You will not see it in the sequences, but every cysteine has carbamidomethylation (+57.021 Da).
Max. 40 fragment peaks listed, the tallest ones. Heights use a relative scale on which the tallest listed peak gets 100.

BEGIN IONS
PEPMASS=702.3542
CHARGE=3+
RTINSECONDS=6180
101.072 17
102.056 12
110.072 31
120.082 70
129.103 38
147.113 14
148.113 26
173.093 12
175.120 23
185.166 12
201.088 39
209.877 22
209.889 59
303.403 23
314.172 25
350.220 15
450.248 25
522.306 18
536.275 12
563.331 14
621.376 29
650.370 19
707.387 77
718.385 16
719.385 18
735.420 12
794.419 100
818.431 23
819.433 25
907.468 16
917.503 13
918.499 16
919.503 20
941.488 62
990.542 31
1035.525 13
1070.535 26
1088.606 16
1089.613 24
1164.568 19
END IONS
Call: VLHTAVNDGQEFSGSIFQR [0.99]
Molecular formula: C92H141N27O30 | Theoretical neutral mass: 2104.0338 Da | Share of listed intensity explained: 59% | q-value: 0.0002 | Organism: Drosophila melanogaster | Peptide ends: one end was not made by the enzyme
Peak identities:
Imm-Q 101.072
Imm-E 102.056
Imm-H 110.072
Imm-F 120.082
int TA 173.093
y1 175.120
a2 185.166
b3 350.220
y3 450.248
b5 522.306
y4 563.331
b6 621.376
y5 650.370
y6 707.387
b7-17 718.385
b7 735.420
y7 794.419
b9 907.468
y8 941.488
b10 1035.525
y9 1070.535
b11 1164.568

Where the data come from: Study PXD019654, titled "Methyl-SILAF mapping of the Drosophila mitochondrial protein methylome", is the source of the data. The sample was taken from Drosophila melanogaster. The proteins were cleaved with trypsin. The data were collected using HCD fragmentation.